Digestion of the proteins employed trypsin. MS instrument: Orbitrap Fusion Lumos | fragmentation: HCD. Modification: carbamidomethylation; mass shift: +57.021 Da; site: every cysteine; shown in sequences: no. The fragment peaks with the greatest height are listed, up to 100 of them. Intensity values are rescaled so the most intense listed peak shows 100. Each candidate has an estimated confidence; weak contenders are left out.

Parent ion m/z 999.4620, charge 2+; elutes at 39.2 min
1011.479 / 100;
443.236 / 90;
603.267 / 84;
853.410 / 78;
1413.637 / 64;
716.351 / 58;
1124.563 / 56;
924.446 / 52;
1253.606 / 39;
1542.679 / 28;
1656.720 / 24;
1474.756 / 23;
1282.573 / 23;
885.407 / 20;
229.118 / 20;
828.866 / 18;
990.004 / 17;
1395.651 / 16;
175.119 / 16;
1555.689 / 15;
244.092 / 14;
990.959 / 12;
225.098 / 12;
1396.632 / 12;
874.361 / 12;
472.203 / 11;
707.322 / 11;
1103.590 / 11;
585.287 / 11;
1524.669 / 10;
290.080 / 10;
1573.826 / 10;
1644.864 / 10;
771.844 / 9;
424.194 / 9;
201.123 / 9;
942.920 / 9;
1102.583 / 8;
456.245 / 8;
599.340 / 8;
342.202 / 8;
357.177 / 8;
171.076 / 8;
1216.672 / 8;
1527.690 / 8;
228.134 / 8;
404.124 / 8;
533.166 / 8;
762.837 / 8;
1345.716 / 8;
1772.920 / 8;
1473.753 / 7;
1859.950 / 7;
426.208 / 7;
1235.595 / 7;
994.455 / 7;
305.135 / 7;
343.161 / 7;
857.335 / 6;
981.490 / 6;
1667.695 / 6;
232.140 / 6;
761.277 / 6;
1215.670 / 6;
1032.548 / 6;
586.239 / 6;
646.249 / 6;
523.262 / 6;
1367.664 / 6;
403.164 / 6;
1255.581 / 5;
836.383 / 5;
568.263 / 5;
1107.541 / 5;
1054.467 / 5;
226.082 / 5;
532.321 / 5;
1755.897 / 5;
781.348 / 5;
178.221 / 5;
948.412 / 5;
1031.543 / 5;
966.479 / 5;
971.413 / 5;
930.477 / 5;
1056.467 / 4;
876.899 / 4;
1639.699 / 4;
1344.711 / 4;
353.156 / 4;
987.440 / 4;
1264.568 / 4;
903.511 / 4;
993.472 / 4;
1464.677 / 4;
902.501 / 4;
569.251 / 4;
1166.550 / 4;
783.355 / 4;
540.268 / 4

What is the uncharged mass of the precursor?
With 1.00728 as the proton mass, (m/z − 1.00728) × 2 = 1996.909 Da.

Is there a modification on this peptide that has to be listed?
No, none.

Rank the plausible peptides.
IDINECELSAHLCPNGR, probability 0.99

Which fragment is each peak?
175.119 is y1 | 201.123 is a2 | 226.082 is int NE-H2O | 228.134 is int IN | 229.118 is b2 | 232.140 is y2 | 244.092 is int NE | 290.080 is int EC | 342.202 is b3 | 343.161 is int DIN | 357.177 is int INE | 403.164 is int CEL | 404.124 is int NEC | 426.208 is y4-NH3 | 443.236 is y4 | 456.245 is b4 | 472.203 is int DINE | 533.166 is int NECE | 568.263 is b5-NH3 | 585.287 is b5 | 586.239 is y5-NH3 | 603.267 is y5 | 707.322 is y12 2+ | 716.351 is y6 | 762.837 is y13-H2O 2+ | 771.844 is y13 2+ | 828.866 is y14 2+ | 836.383 is y7-NH3 | 853.410 is y7 | 857.335 is b7-NH3 | 874.361 is b7 | 876.899 is y15-NH3 2+ | 885.407 is y15 2+ | 924.446 is y8 | 942.920 is y16 2+ | 987.440 is b8 | 993.472 is y9-H2O | 994.455 is y9-NH3 | 1011.479 is y9 | 1056.467 is b9-H2O | 1107.541 is y10-NH3 | 1124.563 is y10 | 1235.595 is y11-H2O | 1253.606 is y11 | 1264.568 is b11-H2O | 1282.573 is b11 | 1367.664 is a12 | 1395.651 is b12 | 1413.637 is y12 | 1524.669 is y13-H2O | 1527.690 is a13 | 1542.679 is y13 | 1555.689 is b13 | 1639.699 is y14-NH3 | 1656.720 is y14

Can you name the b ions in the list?
b2, b3, b4, b5, b7, b8, b11, b12 and b13.

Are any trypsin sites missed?
There are none.

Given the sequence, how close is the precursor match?
Theoretical m/z 999.4620; mass error 0.0 ppm.